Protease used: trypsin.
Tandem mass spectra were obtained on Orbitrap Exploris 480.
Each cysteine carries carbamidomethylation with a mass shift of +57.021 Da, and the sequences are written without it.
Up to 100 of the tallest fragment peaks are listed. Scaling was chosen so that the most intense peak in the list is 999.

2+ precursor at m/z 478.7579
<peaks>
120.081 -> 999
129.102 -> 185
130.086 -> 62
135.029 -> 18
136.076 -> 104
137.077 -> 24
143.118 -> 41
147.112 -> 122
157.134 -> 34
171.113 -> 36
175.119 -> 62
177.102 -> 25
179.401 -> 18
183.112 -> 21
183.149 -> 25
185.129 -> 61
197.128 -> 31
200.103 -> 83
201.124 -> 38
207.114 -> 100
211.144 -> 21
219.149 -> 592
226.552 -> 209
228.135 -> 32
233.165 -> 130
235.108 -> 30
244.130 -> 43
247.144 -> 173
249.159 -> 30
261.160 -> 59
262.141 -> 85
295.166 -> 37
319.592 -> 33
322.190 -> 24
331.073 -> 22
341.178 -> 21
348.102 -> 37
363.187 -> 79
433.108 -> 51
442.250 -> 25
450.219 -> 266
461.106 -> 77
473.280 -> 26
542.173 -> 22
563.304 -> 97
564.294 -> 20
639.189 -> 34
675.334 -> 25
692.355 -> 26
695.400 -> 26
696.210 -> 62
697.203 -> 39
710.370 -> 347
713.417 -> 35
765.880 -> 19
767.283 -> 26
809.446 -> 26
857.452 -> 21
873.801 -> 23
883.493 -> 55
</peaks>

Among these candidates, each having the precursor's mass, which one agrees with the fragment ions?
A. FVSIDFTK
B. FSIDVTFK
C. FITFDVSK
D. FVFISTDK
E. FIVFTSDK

Candidate D: FVFISTDK. Matched b and y ion counts: 4 for A, 3 for B, 3 for C, 8 for D and 5 for E.

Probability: 99%
Peak labels: imm F (120.081) | y1-H2O+ (129.102) | y1-NH3+ (130.086) | y1+ (147.112) | internal IS-H2O (183.112) | internal IS (201.124) | a2+ (219.149) | internal FI-CO (233.165) | y2-H2O+ (244.130) | b2+ (247.144) | internal FI (261.160) | y2+ (262.141) | y3+ (363.187) | y4+ (450.219) | y5+ (563.304) | y6-H2O+ (692.355) | y6+ (710.370) | y7+ (809.446)